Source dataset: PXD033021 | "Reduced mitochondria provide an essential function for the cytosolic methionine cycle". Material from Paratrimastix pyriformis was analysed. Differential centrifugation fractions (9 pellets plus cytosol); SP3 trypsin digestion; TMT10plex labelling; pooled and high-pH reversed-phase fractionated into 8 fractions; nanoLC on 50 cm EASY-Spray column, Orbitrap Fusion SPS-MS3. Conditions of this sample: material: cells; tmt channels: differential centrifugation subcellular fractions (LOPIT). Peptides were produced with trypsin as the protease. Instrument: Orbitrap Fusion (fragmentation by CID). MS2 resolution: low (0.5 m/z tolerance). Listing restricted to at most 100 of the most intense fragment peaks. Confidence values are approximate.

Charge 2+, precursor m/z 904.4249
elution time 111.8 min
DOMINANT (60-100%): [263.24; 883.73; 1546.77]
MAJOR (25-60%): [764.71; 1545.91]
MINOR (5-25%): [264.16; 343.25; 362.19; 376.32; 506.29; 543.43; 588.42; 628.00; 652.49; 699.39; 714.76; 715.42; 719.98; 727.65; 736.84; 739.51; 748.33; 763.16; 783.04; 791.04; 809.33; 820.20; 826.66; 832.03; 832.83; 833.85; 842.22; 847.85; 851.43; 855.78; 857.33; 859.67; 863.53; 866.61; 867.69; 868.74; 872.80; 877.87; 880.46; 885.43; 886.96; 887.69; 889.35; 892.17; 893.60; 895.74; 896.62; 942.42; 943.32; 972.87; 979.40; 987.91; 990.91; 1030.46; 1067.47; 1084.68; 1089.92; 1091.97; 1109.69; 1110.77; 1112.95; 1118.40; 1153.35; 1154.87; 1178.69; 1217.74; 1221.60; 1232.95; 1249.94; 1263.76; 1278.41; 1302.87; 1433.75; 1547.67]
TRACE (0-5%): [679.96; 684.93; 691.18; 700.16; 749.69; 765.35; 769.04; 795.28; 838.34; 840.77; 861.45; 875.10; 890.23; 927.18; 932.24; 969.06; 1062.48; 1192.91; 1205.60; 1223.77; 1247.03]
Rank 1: [+229.1629]-NEC[+57.0215]GIEGEIAGSVPM[+15.9949]
Confidence: highly likely
Mods: a TMT 6/10/11-plex tag on the N-terminus, carbamidomethylation on C3 and oxidation on M15; Calculated monoisotopic mass: 1806.8331 Da; Matched intensity: 15%; Backbone bonds with an ion: 3 of 14; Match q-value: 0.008; Protein match: Cathepsin B (PAPYR_4682, A0ABQ8UM78); Species: Paratrimastix pyriformis; Observed mass: 1806.835 Da; Residues the ladder does not order: N1-A10, G11-S12, P14-M15
Peak identities: 263.24 -> y2; 362.19 -> y3; 506.29 -> y5; 1302.87 -> b10; 1545.91 -> b13; 1118.40 -> b8 or y11; 895.74 -> precursor-H2O++